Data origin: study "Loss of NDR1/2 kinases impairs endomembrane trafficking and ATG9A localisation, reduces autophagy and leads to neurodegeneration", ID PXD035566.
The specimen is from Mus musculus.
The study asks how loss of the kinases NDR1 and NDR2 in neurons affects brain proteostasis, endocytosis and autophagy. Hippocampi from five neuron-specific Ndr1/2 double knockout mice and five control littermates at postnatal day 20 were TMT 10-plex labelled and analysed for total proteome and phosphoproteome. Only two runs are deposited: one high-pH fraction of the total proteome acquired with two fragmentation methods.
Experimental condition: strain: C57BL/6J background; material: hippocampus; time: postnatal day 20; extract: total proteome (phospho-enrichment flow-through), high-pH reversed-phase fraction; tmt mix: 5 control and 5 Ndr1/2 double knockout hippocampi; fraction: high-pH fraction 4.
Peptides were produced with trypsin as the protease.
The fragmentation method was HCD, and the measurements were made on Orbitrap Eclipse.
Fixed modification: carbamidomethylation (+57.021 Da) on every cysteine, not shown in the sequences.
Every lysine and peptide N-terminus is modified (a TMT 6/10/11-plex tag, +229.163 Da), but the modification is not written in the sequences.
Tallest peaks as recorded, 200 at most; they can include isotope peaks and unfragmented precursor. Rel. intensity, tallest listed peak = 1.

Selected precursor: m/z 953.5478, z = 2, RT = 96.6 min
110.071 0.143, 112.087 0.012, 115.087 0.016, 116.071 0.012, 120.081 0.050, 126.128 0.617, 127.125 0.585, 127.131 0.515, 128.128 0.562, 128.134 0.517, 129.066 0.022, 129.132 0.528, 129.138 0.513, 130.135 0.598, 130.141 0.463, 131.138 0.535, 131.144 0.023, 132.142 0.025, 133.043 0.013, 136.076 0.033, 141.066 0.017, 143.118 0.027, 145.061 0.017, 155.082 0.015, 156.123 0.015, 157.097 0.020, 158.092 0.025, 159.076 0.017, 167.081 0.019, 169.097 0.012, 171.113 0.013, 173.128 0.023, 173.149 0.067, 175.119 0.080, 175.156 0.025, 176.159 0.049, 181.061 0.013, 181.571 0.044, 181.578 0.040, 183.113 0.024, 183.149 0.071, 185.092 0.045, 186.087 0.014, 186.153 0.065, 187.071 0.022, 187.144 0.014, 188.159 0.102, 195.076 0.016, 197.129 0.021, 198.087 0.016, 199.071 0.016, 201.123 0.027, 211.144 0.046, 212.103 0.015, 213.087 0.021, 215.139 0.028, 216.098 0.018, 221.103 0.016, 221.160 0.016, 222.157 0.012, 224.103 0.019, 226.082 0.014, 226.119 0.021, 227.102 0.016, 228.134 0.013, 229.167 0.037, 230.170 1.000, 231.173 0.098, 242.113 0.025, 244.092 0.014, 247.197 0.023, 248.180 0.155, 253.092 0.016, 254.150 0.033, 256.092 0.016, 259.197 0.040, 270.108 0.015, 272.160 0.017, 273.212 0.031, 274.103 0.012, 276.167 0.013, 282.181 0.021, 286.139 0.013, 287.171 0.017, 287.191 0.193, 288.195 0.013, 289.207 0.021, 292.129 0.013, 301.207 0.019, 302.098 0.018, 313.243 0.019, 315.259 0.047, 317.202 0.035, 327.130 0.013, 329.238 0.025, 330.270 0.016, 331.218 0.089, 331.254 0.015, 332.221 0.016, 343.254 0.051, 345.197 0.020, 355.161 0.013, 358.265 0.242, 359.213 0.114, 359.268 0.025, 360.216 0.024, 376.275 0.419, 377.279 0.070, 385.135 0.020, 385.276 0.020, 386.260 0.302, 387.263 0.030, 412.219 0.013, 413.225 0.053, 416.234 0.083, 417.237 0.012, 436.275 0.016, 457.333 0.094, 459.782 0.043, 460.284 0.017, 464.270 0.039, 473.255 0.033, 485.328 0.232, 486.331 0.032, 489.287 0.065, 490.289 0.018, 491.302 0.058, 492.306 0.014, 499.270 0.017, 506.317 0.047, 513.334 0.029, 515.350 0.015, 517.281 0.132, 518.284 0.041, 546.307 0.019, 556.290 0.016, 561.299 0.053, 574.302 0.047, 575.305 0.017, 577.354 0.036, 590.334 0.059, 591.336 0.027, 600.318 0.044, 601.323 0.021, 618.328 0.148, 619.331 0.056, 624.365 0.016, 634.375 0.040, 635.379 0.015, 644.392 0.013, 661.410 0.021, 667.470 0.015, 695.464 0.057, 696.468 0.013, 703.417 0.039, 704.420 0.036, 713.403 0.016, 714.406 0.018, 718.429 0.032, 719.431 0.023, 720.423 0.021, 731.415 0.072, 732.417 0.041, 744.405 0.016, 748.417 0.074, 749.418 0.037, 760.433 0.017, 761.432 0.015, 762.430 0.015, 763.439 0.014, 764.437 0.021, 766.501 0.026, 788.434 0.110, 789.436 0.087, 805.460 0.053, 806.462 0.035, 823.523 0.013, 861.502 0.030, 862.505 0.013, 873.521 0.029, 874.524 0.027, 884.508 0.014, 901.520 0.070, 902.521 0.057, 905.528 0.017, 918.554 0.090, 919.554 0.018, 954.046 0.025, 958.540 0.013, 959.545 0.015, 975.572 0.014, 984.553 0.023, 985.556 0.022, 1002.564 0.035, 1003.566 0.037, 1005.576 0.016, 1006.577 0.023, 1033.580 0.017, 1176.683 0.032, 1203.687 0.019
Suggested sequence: EGTTLGLTVSGGIDK
How sure: very strong, 99%
Molecular formula: C77[13C]8H146N18[15N]2O28
Theoretical neutral mass: 1905.0825 Da
Precursor mass error: -0.7 ppm
Share of listed intensity explained: 67%
Cleavages seen: 13 of 14
Species: Mus musculus
Measured neutral mass: 1905.081 Da
Fragment assignments:
y1	376.275
y2	491.302
y4	661.410
y5	718.429
y6	805.460
y8	1005.576
b1	359.213
b2	416.234
b3	517.281
b4	618.328
b5	731.415
b6	788.434
b7	901.520
b8	1002.564
y1-H2O	358.265
b3-H2O	499.270
b4-H2O	600.318
b5-H2O	713.403
b8-H2O	984.553
a1	331.218
a3	489.287
a4	590.334
a5	703.417
a7	873.521
internal GGI	228.134
internal TLG-H2O	254.150
internal TLG	272.160
internal GID	286.139
tag ion	230.170
tag reporter	126.128
tag reporter	127.125
tag reporter	127.131
tag reporter	128.128
tag reporter	128.134
tag reporter	129.132
tag reporter	129.138
tag reporter	130.135
tag reporter	130.141
tag reporter	131.138
tag reporter	131.144
tag reporter isotope	132.142
tag ion isotope	231.173
a1 isotope	332.221
y1-H2O isotope	359.268
b1 isotope	360.216
y1 isotope	377.279
b2 isotope	417.237
a3 isotope	490.289
y2 isotope	492.306
b3 isotope	518.284
a4 isotope	591.336
b4-H2O isotope	601.323
b4 isotope	619.331
a5 isotope	704.420
y5 isotope	719.431
b5 isotope	732.417
b6 isotope	789.436
y6 isotope	806.462
a7 isotope	874.524
b7 isotope	902.521
b8-H2O isotope	985.556
b8 isotope	1003.566